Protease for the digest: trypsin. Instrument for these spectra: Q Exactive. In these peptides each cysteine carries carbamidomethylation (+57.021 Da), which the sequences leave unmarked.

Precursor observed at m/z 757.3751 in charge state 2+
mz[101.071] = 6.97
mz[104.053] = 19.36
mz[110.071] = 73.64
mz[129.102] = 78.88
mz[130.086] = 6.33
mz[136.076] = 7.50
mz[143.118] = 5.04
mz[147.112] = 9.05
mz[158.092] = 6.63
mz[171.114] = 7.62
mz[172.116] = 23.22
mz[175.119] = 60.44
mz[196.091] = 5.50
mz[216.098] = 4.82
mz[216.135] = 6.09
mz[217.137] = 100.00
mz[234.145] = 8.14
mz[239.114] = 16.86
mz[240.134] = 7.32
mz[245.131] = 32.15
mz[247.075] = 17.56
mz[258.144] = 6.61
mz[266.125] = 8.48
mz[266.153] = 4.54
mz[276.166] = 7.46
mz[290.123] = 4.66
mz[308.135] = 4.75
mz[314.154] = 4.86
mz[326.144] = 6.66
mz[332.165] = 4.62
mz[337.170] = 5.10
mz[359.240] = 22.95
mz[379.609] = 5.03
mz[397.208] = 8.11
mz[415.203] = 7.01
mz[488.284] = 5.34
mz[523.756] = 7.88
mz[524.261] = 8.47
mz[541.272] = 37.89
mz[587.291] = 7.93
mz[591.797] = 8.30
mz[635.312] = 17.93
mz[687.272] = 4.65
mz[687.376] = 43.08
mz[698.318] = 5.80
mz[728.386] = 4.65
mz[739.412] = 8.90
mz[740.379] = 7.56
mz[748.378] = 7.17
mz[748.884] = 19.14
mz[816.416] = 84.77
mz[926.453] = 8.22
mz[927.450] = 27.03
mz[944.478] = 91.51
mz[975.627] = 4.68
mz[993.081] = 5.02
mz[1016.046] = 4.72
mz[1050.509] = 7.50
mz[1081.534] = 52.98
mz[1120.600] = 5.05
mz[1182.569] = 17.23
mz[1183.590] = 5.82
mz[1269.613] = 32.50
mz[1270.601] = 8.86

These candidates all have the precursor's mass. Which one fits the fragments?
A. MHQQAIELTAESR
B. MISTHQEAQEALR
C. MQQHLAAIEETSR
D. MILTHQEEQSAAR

B, which is MISTHQEAQEALR.

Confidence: very high
What each peak is: 175.12 y1, 359.24 y3, 488.28 y4, 687.38 y6, 816.42 y7, 944.48 y8, 1081.53 y9, 541.27 y9^2, 1182.57 y10, 591.80 y10^2, 1269.61 y11, 635.31 y11^2, 245.13 b2, 332.17 b3, 698.32 b6, 158.09 y1-NH3, 927.45 y8-NH3, 314.15 b3-H2O, 415.20 b4-H2O, 217.14 a2, 748.38 precursor-H2O^2, 239.11 internal-TH, 266.13 internal-HQ, 308.14 internal-STH-H2O, 326.14 internal-STH, 101.07 immonium Q, 104.05 immonium M, 110.07 immonium H